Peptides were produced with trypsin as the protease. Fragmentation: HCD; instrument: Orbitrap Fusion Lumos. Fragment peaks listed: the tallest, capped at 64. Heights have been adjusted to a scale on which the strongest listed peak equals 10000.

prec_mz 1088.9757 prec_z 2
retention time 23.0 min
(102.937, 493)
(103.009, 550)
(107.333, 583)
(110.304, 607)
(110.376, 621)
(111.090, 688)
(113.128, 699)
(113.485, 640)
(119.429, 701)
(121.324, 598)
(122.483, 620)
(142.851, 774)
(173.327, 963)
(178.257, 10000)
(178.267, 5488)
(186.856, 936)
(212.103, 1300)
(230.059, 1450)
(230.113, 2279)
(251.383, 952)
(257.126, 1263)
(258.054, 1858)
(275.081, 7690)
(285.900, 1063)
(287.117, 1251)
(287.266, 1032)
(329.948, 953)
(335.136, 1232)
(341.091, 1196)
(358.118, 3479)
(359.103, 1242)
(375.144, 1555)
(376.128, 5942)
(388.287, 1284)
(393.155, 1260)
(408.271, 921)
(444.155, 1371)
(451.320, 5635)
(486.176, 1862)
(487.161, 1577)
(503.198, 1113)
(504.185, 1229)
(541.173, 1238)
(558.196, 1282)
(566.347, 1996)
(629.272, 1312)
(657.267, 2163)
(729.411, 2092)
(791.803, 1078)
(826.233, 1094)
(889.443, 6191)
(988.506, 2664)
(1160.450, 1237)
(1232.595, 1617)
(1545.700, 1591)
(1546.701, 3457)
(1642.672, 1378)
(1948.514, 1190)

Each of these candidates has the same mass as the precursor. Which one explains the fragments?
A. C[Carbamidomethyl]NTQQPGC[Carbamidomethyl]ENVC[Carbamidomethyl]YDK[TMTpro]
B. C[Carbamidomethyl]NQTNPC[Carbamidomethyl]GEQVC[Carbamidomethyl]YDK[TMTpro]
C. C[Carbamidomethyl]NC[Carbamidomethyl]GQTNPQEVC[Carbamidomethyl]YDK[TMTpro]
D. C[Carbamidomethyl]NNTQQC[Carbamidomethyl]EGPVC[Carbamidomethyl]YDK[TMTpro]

A, which is C[Carbamidomethyl]NTQQPGC[Carbamidomethyl]ENVC[Carbamidomethyl]YDK[TMTpro]. Matched b and y ions stand at 9 for A, 7 for B, 6 for C and 6 for D.

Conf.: 0.99
Annotation: y1 at 451.32; y2 at 566.35; y3 at 729.41; y4 at 889.44; y5 at 988.51; y10 at 1545.70; b2 at 275.08; b3 at 376.13; b4 at 504.19; b2-17 at 258.05; b3-18 at 358.12; b3-17 at 359.10; b4-18 at 486.18; b4-17 at 487.16; int. TQ-18 at 212.10; int. TQ at 230.11; int. QQ at 257.13; int. PGC[Carbamidomethyl]E at 444.16; int. PGC[Carbamidomethyl]EN at 558.20; int. PGC[Carbamidomethyl]ENV at 657.27